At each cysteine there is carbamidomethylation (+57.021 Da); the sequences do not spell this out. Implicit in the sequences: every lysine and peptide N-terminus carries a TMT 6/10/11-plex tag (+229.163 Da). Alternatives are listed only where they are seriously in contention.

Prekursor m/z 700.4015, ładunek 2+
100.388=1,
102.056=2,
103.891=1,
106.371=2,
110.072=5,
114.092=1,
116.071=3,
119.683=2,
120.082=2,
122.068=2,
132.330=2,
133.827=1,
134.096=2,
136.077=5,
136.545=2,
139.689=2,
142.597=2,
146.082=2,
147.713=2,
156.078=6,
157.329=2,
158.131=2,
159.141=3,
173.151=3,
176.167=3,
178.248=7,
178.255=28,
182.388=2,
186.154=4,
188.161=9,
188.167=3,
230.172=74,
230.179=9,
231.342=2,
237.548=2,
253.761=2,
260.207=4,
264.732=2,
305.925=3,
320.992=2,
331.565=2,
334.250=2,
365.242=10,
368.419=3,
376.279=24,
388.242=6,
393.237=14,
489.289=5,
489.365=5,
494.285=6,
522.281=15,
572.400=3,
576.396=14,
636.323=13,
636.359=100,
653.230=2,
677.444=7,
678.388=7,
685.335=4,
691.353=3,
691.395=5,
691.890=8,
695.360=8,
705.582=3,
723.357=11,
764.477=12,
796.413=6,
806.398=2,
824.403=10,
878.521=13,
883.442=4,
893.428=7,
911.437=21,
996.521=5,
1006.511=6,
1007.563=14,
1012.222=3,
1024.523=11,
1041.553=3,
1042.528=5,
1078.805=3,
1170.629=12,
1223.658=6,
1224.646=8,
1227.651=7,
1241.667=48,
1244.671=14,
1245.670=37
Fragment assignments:
y1 376.279
y2 489.365
y3 576.396
y4 677.444
y5 764.477
y6 878.521
y7 1007.563
b1 393.237
b2 522.281
b3 636.323
b4 723.357
b5 824.403
b6 911.437
b7 1024.523
b5-H2O 806.398
b6-H2O 893.428
b7-H2O 1006.511
a1 365.242
a2 494.285
a4 695.360
a5 796.413
a6 883.442
prec-H2O++ 691.395
prec-NH3++ 691.890
immonium E 102.056
immonium Y 136.077
intact tag 230.172
Candidate: YENSTSLK (prob. 0.99)
PTMs: only the fixed ones
Calculated monoisotopic mass: 1398.7760 Da
Backbone bonds with an ion: 7 of 7
Protein match: Extracellular solute-binding protein family 3 (Dhaf_2296, B8FT93)
Protein positions: 150-157
Observed mass: 1398.788 Da
Order taken from the database: none

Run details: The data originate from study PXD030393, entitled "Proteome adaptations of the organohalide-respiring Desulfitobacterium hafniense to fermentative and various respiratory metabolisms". Sample source (organism): Desulfitobacterium hafniense DCB-2. The sample: strain: DCB-2; material: cells; extract: OFF-Gel peptide fraction; fraction: 04. Proteins were proteolysed with trypsin. MS instrument: Orbitrap Fusion Lumos | fragmentation: HCD.